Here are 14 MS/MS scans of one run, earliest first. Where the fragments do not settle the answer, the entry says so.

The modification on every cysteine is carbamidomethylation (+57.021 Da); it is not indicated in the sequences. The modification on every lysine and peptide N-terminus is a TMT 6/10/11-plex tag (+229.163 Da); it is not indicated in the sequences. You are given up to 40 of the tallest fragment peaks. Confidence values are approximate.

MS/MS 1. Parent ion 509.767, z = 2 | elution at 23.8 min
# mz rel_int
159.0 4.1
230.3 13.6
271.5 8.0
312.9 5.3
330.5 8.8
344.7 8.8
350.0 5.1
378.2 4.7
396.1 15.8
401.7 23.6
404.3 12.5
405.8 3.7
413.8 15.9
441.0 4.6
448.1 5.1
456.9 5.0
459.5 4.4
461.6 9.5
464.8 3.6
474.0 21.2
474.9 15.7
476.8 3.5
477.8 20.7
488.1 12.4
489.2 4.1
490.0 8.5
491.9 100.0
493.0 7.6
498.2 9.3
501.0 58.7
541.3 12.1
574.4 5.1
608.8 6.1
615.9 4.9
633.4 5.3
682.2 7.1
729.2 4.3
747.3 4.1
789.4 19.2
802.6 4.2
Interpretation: unidentified

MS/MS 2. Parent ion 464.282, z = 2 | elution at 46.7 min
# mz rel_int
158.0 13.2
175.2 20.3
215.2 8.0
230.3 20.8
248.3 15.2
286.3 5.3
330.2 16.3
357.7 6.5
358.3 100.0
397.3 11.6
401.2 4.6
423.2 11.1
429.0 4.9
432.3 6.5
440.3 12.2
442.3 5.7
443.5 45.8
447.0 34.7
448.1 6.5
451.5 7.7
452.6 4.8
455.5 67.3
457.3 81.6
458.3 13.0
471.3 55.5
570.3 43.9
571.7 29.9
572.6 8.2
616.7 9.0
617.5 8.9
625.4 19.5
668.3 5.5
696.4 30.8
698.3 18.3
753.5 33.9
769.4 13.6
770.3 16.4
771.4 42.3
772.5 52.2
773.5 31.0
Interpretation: QIPGAGR, probability 0.85
Mods: only the fixed ones
Molecular formula: C37[13C]4H71N12[15N]O11
Source protein: RRM domain-containing protein (PAPYR_3030, A0ABQ8UNL8)
Position in protein: 482-488
Marked peaks:
358.3: b1
457.3: y5
455.5: prec-H2O++
471.3: b2
443.5: a2
570.3: y6
753.5: b6
696.4: b5
175.2: y1
625.4: b4
330.2: a1
158.0: y1-NH3
458.3: y5 iso1
440.3: y5-NH3
215.2: y2-NH3
668.3: a5

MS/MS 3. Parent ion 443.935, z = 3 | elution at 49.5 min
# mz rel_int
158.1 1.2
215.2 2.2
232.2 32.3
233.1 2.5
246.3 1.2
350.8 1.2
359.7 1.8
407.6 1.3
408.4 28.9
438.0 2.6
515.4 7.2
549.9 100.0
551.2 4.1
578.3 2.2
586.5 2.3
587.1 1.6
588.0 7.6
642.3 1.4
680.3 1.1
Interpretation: LKDAPDGR, probability 0.75
Marked peaks:
549.9: b6++
232.2: y2
408.4: b3++
515.4: y5
438.0: prec-H2O+++
578.3: b7++
215.2: y2-NH3

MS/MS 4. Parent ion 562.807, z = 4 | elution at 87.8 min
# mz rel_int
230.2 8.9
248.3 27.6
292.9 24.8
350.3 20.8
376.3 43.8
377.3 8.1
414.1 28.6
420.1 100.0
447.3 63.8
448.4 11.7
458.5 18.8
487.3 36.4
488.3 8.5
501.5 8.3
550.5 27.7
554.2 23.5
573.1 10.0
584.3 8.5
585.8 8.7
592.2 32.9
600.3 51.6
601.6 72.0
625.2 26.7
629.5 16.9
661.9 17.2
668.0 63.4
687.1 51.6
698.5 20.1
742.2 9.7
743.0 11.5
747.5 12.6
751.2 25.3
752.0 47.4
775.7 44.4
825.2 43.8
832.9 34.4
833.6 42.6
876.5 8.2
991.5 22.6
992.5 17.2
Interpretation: no peptide assigned

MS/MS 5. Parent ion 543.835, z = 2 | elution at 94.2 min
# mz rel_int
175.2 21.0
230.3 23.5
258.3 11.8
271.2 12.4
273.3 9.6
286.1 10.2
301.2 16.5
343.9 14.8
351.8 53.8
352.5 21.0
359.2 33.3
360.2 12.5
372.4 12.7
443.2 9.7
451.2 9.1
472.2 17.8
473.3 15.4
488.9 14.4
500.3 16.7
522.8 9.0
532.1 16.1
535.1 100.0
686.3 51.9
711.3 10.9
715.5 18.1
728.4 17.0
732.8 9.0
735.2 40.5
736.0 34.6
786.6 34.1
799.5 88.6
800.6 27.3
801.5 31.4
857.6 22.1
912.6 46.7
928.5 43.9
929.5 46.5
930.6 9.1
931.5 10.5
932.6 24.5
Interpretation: AAAGWLIR, probability 0.95
Mods: only the fixed ones
Molecular formula: C48[13C]4H84N13[15N]O11
Source protein: GPI transamidase component PIG-T (PAPYR_3965, A0ABQ8UN67)
Position in protein: 588-595
Marked peaks:
535.1: prec-H2O++
799.5: b6
686.3: b5
912.6: b7
786.6: y7
800.6: b6 iso1
175.2: y1
715.5: y6
500.3: b4
301.2: b1
372.4: b2
271.2: y2-NH3
443.2: b3
273.3: a1

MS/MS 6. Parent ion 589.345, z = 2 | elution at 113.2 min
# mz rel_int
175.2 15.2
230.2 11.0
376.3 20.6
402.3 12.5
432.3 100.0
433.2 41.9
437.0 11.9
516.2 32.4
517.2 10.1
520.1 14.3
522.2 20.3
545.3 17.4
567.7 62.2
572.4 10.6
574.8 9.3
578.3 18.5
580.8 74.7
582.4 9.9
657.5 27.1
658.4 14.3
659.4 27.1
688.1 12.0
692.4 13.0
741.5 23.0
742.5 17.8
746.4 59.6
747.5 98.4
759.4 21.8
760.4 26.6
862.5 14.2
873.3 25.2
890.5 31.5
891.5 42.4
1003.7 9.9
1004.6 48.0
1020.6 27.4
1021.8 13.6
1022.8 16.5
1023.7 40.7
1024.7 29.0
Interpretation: SDLLTMIR, probability 0.90
Mods: only the fixed ones
Molecular formula: C48[13C]4H93N12[15N]O15S
Source protein: ISWI chromatin-remodeling complex ATPase CHR17 (PAPYR_5612, A0ABQ8UHC0)
Position in protein: 748-755
Marked peaks:
432.3: b2
580.8: prec-H2O++
746.4: y6
890.5: b6
741.5: b5-H2O
759.4: b5
545.3: b3
175.2: y1
862.5: a6
1003.7: b7

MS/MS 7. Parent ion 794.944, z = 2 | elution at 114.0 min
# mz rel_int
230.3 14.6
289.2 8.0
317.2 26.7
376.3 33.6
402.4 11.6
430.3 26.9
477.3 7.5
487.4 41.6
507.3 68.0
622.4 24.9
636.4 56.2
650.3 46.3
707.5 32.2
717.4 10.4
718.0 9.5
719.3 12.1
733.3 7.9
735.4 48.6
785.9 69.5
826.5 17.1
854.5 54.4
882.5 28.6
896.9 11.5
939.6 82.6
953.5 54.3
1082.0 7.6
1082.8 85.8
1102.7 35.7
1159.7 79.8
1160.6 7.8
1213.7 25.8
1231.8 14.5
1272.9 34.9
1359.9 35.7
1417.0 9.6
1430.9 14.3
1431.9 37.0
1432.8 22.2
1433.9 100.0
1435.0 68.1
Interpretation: SSLFAFAQPVHR, probability 0.75
Marked peaks:
785.9: prec-H2O++
636.4: y5
854.5: y7
953.5: b7
735.4: b5
1272.9: y11
376.3: a2
707.5: y6
882.5: b6
317.2: b1
717.4: b5-H2O
289.2: a1
477.3: b7++

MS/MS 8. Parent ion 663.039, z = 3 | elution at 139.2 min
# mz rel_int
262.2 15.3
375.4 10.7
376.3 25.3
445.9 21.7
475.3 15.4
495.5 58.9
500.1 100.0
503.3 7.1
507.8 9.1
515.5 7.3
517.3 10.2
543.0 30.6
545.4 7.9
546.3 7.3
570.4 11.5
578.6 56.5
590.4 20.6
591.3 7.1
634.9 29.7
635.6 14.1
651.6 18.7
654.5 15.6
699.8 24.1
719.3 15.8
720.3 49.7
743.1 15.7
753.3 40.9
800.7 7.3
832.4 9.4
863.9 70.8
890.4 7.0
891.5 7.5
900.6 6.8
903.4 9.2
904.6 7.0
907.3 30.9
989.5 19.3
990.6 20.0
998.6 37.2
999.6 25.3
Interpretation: AVGLSAGDLAAIESQLSR, probability 0.90
Mods: only the fixed ones
Molecular formula: C82[13C]4H148N23[15N]O29
Source protein: Uncharacterized protein (PAPYR_7467, A0ABQ8UD13)
Position in protein: 445-462
Marked peaks:
863.9: b16++
578.6: b11++
907.3: b17++
543.0: b10++
634.9: b12++
699.8: b13++
590.4: y5
719.3: y6
743.1: b14++
262.2: y2
570.4: b4
375.4: y3
832.4: y7
903.4: y8
503.3: y4
591.3: y5 iso1
900.6: b8

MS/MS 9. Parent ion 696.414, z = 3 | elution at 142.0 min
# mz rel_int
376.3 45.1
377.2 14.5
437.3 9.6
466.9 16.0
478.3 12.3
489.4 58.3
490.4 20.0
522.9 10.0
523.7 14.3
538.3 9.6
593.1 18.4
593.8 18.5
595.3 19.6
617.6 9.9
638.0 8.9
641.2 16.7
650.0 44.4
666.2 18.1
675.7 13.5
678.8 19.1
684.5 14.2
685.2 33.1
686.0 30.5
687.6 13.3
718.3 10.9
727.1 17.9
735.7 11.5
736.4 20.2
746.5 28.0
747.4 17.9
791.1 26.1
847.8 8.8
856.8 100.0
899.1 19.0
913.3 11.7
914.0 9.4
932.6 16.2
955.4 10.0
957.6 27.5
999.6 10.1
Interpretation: IQAVTEQWLATQLK, probability 0.90
Mods: only the fixed ones
Molecular formula: C90[13C]8H161N21[15N]2O26
Source protein: Dynein-1-alpha heavy chain (PAPYR_6141, A0ABQ8UIC2)
Position in protein: 1568-1581
Marked peaks:
856.8: b13++
489.4: y2
376.3: y1
650.0: b9++
685.2: b10++
791.1: b12-H2O++
490.4: y2 iso1
727.1: b11-H2O++
377.2: y1 iso1
718.3: y4
999.6: b7
617.6: y3

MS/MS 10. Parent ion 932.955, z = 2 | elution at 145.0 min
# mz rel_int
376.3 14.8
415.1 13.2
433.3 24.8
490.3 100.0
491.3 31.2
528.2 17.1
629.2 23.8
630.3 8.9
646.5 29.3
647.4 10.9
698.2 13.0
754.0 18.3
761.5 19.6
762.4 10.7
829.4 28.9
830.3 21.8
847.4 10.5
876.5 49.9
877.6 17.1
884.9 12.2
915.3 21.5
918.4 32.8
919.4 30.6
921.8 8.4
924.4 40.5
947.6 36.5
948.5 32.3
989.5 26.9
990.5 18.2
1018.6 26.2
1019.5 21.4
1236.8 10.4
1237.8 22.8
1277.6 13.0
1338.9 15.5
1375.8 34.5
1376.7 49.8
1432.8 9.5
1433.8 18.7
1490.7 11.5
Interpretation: MAEAEARCARGEER, probability 0.25
Marked peaks:
490.3: y4
924.4: prec-H2O++
1375.8: b10
491.3: y4 iso1
646.5: y5
433.3: y3
761.5: b5
1433.8: y12
647.4: y5 iso1
762.4: b5 iso1
1432.8: b11

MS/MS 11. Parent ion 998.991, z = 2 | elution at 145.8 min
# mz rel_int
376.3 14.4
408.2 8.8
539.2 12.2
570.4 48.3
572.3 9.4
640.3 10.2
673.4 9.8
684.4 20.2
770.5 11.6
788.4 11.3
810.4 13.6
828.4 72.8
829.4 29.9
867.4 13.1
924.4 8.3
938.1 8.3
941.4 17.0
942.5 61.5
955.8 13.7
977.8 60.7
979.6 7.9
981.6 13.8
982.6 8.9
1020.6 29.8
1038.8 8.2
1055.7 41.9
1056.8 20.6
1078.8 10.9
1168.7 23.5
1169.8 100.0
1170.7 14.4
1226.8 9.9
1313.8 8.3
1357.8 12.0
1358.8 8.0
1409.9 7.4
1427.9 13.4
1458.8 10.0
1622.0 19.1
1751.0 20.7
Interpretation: no peptide assigned

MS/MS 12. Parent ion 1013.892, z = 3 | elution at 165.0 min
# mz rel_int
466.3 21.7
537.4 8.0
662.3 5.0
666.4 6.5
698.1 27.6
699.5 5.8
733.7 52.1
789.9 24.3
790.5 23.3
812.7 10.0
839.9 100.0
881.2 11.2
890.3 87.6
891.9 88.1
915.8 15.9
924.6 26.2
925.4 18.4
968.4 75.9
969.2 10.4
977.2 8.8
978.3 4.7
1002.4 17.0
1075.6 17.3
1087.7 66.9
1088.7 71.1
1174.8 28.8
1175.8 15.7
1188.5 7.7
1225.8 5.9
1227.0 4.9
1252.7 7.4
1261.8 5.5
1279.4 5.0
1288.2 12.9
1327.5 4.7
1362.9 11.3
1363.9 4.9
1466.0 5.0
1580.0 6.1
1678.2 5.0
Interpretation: unassigned

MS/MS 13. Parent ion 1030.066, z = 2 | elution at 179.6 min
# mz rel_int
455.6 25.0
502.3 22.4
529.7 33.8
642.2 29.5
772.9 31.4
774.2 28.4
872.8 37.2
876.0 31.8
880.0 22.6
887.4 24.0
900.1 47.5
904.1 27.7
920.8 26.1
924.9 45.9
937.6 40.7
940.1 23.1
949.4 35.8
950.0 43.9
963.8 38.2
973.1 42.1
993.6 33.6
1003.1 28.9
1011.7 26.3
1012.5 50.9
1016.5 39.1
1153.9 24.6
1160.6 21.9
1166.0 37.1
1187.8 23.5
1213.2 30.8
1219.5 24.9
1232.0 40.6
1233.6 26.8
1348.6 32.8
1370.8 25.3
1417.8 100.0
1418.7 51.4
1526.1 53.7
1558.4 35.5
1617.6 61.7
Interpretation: unidentified

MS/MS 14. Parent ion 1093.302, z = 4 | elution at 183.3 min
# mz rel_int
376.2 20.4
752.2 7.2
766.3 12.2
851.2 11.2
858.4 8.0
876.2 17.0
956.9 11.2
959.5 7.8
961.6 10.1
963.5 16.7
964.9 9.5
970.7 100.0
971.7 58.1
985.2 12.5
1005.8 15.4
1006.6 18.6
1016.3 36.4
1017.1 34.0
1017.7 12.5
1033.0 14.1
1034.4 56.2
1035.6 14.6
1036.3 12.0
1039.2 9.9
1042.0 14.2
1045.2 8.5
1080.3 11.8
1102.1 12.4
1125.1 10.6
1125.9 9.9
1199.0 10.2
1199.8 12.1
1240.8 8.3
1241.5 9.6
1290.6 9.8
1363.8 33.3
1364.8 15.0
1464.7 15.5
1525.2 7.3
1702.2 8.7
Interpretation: unassigned

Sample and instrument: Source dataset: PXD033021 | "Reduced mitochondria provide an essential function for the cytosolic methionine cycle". The sample was obtained from Paratrimastix pyriformis. The study maps the subcellular proteome of the free-living anaerobic flagellate Paratrimastix pyriformis, which has reduced mitochondria, using LOPIT. Differential centrifugation fractions were TMT-labelled, pooled into one multiplex and split into high-pH reversed-phase fractions, to assign proteins to organelles including those of one-carbon folate metabolism. Experimental condition: material: cells; tmt channels: differential centrifugation subcellular fractions (LOPIT). The digesting enzyme was trypsin. Spectra were acquired by CID fragmentation; the instrument was Orbitrap Fusion. Low-resolution MS/MS; allow 0.5 m/z on fragment masses.